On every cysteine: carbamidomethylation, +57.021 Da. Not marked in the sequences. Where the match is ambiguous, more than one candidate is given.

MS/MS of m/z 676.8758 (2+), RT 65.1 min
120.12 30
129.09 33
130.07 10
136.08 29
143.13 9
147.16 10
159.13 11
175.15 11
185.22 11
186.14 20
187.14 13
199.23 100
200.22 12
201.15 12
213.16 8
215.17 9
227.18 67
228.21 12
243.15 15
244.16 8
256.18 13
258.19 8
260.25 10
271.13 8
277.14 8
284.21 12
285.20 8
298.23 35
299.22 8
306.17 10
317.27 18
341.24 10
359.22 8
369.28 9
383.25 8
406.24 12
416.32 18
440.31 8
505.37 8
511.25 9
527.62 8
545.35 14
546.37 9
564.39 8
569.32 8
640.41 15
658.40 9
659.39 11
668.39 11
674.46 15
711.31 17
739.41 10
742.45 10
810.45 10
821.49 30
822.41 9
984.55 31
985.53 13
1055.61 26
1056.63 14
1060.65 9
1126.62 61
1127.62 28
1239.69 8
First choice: LLAAYFEEVGKL
Conf.: near certain, 99%
Formula: C65H101N13O18; Cleavages seen: 10 of 11; Precursor neutral mass: 1351.737 Da
Fragment annotation:
* 120.12 = F immonium
* 136.08 = Y immonium
* 199.23 = a2
* 227.18 = b2
* 260.25 = y2
* 298.23 = b3
* 317.27 = y3
* 341.24 = a4
* 369.28 = b4
* 416.32 = y4
* 545.35 = y5
* 674.46 = y6
* 821.49 = y7
* 822.41 = y7+i
* 984.55 = y8
* 985.53 = y8+i
* 1055.61 = y9
* 1056.63 = y9+i
* 1126.62 = y10
* 1127.62 = y10+i
* 1239.69 = y11

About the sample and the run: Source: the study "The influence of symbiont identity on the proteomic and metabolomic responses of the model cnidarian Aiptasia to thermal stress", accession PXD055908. Source organism: Exaiptasia diaphana. The sample: material: host tissue fraction (symbionts removed). The protease used was trypsin. Which instrument and fragmentation? Orbitrap Fusion Lumos and HCD. MS2 resolution: low (0.5 m/z tolerance).